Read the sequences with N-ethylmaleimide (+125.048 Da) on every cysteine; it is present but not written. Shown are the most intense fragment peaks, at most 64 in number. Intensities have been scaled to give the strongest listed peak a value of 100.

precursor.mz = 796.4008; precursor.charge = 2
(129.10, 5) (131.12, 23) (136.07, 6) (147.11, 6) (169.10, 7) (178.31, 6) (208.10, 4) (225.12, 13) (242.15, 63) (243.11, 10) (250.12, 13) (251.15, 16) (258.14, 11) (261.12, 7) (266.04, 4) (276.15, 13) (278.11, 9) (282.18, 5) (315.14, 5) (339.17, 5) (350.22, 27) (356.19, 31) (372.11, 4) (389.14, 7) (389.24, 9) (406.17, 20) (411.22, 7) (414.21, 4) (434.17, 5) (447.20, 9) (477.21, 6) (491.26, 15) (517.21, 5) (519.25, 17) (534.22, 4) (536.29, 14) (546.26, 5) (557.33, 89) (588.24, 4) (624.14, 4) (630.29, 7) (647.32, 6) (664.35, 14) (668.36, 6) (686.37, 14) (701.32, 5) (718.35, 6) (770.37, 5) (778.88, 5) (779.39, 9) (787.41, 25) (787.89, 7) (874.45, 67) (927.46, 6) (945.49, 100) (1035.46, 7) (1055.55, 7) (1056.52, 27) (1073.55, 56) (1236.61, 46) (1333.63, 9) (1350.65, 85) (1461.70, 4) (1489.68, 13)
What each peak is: 147.11 -> y1 +K; 276.15 -> y2 +E; 389.24 -> y3 +I; 557.33 -> y5 +PA; 686.37 -> y6 +E; 787.41 -> y7 +T; 874.45 -> y8 +S; 945.49 -> y9 +A; 1073.55 -> y10 +Q; 1236.61 -> y11 +Y; 1350.65 -> y12 +N; 242.15 -> b2 +LQ; 356.19 -> b3 +N; 519.25 -> b4 +Y; 647.32 -> b5 +Q; 718.35 -> b6 +A; 129.10 -> y1-H2O; 258.14 -> y2-H2O; 668.36 -> y6-H2O; 1056.52 -> y10-NH3; 1333.63 -> y12-NH3; 225.12 -> b2-NH3; 339.17 -> b3-NH3; 630.29 -> b5-NH3; 701.32 -> b6-NH3; 491.26 -> a4; 787.89 -> prec-NH3^2; 169.10 -> int PA; 243.11 -> int QN; 250.12 -> int NY-CO; 278.11 -> int NY; 282.18 -> int PAI; 406.17 -> int QNY; 411.22 -> int EPAI; 477.21 -> int NYQA; 136.07 -> immonium Y
Matches:
* LQNYQASTEPAIEK	0.99
Bond coverage: 11 of 13; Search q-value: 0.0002; Precursor neutral mass: 1590.787 Da; Order not shown by the fragments: L1-Q2, P10-A11

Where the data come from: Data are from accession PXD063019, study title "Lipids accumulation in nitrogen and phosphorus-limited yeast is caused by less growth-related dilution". Species in the dataset: Yarrowia lipolytica and Rhodotorula toruloides. Sample conditions: strain: IFO0880; material: cells; method: label-free data-dependent acquisition, Orbitrap Fusion Lumos. Proteolysis: trypsin. For these spectra the fragmentation method was HCD.